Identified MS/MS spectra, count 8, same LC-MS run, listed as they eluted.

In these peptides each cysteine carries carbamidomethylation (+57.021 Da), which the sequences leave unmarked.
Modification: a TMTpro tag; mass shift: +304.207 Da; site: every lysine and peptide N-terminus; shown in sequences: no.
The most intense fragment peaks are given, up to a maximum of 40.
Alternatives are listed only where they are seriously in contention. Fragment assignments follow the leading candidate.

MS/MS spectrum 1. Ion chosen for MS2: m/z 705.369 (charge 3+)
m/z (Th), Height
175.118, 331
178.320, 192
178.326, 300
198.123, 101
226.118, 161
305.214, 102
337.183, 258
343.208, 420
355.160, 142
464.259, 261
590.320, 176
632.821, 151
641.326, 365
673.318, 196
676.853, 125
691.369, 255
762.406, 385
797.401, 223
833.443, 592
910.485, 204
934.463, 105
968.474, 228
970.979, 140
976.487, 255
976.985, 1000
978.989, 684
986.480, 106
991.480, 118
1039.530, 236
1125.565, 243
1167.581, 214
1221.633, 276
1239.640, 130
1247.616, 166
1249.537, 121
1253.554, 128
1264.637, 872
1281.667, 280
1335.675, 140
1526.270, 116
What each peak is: {"y1": 175.118, "y3": 343.208, "y8^2": 464.259, "y11": 1281.667, "y12^2": 676.853, "b5": 590.320, "b6": 691.369, "b7": 762.406, "b8": 833.443, "y7-NH3": 797.401, "y8-NH3": 910.485, "y9-NH3": 1039.530, "y10-NH3": 1167.581, "y11-NH3": 1264.637, "y11-NH3^2": 632.821, "y12-NH3": 1335.675, "internal PQ-CO": 198.123, "internal PQ": 226.118, "internal PQE": 355.160, "whole tag": 305.214}
Top hit: GGGGGTAAPQELNNSRPAR (very likely)

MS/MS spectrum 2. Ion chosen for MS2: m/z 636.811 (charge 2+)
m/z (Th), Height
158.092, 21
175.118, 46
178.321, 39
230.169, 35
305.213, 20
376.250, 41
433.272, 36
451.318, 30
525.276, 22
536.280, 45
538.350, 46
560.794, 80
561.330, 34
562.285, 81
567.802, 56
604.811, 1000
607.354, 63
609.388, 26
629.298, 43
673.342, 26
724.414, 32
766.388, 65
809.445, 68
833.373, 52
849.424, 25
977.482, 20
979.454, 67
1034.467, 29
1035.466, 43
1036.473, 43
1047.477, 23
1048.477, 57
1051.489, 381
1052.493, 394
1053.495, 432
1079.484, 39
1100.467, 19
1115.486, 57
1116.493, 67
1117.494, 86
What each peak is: {"y1": 175.118, "b1": 376.250, "b2": 536.280, "b4": 766.388, "y1-NH3": 158.092, "y6-CH4SO": 673.342, "y7-CH4SO": 833.373, "b5-CH4SO": 849.424, "b6-CH4SO": 977.482, "a3": 607.354, "precursor-CH4SO^2": 604.811, "whole tag": 305.213}
Top hit: ACVMM[Oxidation]QGR (very likely)

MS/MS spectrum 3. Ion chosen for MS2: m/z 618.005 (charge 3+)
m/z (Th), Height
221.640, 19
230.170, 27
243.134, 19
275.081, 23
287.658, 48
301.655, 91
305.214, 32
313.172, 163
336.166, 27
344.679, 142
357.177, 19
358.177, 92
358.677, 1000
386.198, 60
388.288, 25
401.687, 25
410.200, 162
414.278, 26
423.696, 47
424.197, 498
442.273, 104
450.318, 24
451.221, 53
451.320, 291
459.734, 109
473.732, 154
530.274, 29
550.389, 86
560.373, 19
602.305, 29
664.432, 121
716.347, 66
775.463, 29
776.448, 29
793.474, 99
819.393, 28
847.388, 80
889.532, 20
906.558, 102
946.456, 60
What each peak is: {"y1": 451.320, "y2": 550.389, "y3": 664.432, "y4": 793.474, "y5": 906.558, "b1": 442.273, "b1^2": 221.640, "b2": 602.305, "b2^2": 301.655, "b3": 716.347, "b3^2": 358.677, "b4": 847.388, "b4^2": 424.197, "b5": 946.456, "b5^2": 473.732, "b6^2": 530.274, "y4-H2O": 775.463, "y4-NH3": 776.448, "y5-NH3": 889.532, "a1": 414.278, "a4": 819.393, "internal LE": 243.134, "internal CN": 275.081, "internal LEN": 357.177, "whole tag": 305.214}
Top hit: HCNMVLENVK (near certain)

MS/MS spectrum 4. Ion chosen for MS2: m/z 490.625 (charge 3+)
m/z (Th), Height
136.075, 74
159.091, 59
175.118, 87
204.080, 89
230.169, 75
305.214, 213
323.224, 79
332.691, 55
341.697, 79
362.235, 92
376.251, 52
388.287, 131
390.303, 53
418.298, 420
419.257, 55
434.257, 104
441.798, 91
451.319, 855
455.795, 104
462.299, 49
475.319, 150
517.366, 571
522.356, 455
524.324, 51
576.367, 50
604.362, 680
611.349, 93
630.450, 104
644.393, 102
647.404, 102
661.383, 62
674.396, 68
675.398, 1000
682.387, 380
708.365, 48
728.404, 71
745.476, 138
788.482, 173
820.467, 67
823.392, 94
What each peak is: {"y1": 451.319, "y2": 522.356, "y3": 682.387, "y3^2": 341.697, "b1": 362.235, "b2": 475.319, "b3": 604.362, "b4": 675.398, "b5": 788.482, "a3": 576.367, "a4": 647.404, "whole tag": 305.214}
Top hit: GLEAICAK (near certain)

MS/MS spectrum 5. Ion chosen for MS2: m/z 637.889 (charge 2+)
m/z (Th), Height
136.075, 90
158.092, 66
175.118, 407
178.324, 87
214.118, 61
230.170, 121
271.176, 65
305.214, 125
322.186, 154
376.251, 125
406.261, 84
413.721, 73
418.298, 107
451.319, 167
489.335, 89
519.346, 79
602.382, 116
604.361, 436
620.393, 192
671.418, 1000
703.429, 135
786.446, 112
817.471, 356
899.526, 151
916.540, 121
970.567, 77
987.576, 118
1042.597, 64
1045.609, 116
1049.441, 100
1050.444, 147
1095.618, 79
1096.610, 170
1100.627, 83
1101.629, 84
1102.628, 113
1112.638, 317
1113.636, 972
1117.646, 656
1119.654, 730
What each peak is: {"y1": 175.118, "y6": 671.418, "y7": 786.446, "y8": 899.526, "b1": 376.251, "b2": 489.335, "b3": 604.361, "b4": 703.429, "b5": 817.471, "b6": 916.540, "b7": 987.576, "y1-NH3": 158.092, "y2-NH3": 271.176, "whole tag": 305.214}
Top hit: ALDVNVALR (near certain)

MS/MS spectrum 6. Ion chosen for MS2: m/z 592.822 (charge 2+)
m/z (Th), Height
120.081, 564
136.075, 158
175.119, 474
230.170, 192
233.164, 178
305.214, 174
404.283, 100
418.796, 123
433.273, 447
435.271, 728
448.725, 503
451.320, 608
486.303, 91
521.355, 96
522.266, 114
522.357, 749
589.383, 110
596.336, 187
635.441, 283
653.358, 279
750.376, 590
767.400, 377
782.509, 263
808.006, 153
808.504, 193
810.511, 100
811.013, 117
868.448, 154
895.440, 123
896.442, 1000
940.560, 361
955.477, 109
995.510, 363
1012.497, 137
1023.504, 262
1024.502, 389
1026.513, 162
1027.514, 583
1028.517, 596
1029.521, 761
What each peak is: {"y1": 175.119, "y3": 435.271, "b2": 522.266, "b4": 750.376, "F immonium": 120.081, "whole tag": 305.214}
Top hit: GCLDFLR (very likely)
Probably mixed in: QYGNEVFLAK [z=3] - y1 451.320, y2 522.357, b2 596.336, y3 635.441, b3 653.358, b4 767.400, y4 782.509, b5 896.442, b6 995.510

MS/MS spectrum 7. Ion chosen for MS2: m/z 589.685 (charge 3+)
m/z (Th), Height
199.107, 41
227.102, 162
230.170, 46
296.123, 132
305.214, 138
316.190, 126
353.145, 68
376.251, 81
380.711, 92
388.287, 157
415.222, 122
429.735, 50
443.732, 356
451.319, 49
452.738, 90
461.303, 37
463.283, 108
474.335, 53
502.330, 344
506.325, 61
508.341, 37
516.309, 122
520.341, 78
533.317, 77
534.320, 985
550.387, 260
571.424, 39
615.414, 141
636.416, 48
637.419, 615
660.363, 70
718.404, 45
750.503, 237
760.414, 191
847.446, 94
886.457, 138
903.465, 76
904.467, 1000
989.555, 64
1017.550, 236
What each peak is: {"y2": 550.387, "y3": 637.419, "y4": 750.503, "b1": 376.251, "b2": 463.283, "b3": 534.320, "b5": 760.414, "b6": 847.446, "b7": 904.467, "b8": 1017.550, "b3-H2O": 516.309, "b7-H2O": 886.457, "a3": 506.325, "a8": 989.555, "internal PE-CO": 199.107, "internal PE": 227.102, "internal SK-H2O": 502.330, "internal SK": 520.341, "whole tag": 305.214}
Top hit: ASAPESGLLSKV (near certain)

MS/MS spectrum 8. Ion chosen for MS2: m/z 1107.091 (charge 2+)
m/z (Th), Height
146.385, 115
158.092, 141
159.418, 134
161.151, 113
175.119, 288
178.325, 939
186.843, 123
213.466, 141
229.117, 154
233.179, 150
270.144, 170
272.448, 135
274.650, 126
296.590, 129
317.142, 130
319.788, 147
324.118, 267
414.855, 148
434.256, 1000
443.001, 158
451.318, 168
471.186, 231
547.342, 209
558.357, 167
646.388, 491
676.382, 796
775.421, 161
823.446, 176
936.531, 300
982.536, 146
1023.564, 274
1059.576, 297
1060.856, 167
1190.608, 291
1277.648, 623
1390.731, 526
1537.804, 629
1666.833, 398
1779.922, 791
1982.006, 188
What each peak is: {"y1": 175.119, "y6": 646.388, "y7": 775.421, "y10": 1059.576, "y11": 1190.608, "y12": 1277.648, "y13": 1390.731, "y14": 1537.804, "y15": 1666.833, "y16": 1779.922, "b1": 434.256, "b2": 547.342, "b3": 676.382, "b4": 823.446, "b5": 936.531, "b6": 1023.564, "y1-NH3": 158.092, "internal VE": 229.117}
Top hit: ELEFLSMANVELSSLAR (near certain)

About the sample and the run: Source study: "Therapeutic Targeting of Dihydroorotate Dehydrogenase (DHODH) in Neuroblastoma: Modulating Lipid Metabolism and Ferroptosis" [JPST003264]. Species sampled: Homo sapiens. Cells lysed in SDC/SLS phase-transfer buffer, reduced, alkylated, Lys-C/trypsin digested, TMTpro 18-plex labelled, pooled, high-pH reversed-phase fractionated into 8 fractions; nano-LC C18 50 min gradient, Orbitrap Fusion Lumos DDA HCD MS2. Recorded for this sample: strain: SK-N-BE(2)C; material: cells; medium: DMEM with 10% fetal bovine serum; mixed conditions: Regorafenib vs DMSO vehicle, DHODH shRNA knockdown vs LacZ control; fraction: fraction 7. Protease: trypsin. Fragmentation: HCD; instrument: Orbitrap Fusion Lumos.